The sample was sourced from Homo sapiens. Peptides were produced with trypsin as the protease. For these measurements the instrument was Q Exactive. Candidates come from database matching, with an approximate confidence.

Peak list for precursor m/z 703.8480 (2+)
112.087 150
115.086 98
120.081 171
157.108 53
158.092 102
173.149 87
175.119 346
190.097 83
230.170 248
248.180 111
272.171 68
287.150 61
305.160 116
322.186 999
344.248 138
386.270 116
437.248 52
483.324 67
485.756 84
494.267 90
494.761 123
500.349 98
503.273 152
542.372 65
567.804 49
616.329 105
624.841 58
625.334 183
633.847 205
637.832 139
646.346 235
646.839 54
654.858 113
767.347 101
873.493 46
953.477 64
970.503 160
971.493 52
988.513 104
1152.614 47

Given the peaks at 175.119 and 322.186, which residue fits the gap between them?
Spacing 147.067 -> phenylalanine (F), residue mass 147.068.

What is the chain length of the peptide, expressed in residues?
The peptide has 8 residues.

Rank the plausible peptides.
[TMT6plex]-RRS[Phospho]FNDFR, 98%

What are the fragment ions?
112.087 [imm. R-NH3] | 120.081 [imm. F] | 157.108 [y1-H2O] | 158.092 [y1-NH3] | 175.119 [y1] | 230.170 [intact tag] | 305.160 [y2-NH3] | 322.186 [y2] | 386.270 [b1] | 494.267 [b6-H3PO4++] | 542.372 [b2] | 567.804 [b7-H3PO4++] | 654.858 [parent-H3PO4++] | 767.347 [y6-H3PO4]

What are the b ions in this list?
b1 and b2.

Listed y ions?
y1 and y2.

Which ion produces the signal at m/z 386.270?
It is b1 at m/z 386.270: the first residue (R), charge 1+.

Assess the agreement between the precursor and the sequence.
The m/z should be 703.8482 in theory, so the error is -0.3 ppm.